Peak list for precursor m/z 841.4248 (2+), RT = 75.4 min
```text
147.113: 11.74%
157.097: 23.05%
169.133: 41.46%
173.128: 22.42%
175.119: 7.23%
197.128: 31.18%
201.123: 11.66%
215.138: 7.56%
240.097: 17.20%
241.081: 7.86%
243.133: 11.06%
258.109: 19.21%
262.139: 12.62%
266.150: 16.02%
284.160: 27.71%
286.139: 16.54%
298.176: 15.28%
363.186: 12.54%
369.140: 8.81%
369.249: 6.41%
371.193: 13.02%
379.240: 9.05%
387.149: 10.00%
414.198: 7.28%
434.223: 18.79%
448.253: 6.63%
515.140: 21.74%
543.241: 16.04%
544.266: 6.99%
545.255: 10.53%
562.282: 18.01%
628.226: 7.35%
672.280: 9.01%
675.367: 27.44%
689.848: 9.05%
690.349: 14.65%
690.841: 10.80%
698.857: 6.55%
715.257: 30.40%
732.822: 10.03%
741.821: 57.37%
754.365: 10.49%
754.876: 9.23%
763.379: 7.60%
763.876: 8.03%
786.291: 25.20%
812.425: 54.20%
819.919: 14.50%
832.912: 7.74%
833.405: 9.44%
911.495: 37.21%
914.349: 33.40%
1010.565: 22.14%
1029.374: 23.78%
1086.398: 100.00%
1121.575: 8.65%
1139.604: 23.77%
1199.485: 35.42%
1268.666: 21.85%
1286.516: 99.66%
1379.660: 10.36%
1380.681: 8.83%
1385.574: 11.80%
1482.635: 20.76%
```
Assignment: (+43.01)-LEQEEVVHLQATDK
Est. probability: 85%
Other contenders: something else (confidence 15%)
Elemental formula: C71H116N20O27
Calculated monoisotopic mass: 1680.8319 Da
Error: +1.9 ppm
Intensity explained: 33%
Protein: Complement C1q subcomponent subunit B (C1qb, P31721)
Protein positions: 216-229
Residues the ladder does not order: none
Ions assigned: 147.11 y1; 262.14 y2; 363.19 y3; 434.22 y4; 562.28 y5; 675.37 y6; 812.43 y7; 911.50 y8; 1010.57 y9; 1139.60 y10; 698.86 y12^2; 763.38 y13^2; 157.10 b1; 286.14 b2; 414.20 b3; 543.24 b4; 672.28 b5; 544.27 y5-H2O; 545.26 y5-NH3; 689.85 y12-H2O^2; 690.35 y12-NH3^2; 754.37 y13-H2O^2; 832.91 parent-NH3^2; 369.14 internal EQE-H2O; 387.15 internal EQE; 763.88 y13^2 13C

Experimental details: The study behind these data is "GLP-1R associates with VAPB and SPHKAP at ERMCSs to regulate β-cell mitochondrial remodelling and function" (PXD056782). The sample under study is from Rattus norvegicus. Sample conditions: material: beta cell line (insulinoma cells); extract: anti-FLAG co-immunoprecipitate, on-bead tryptic digest. The peptides result from digestion with trypsin. The instrument in this experiment was Q Exactive; ions were fragmented by HCD.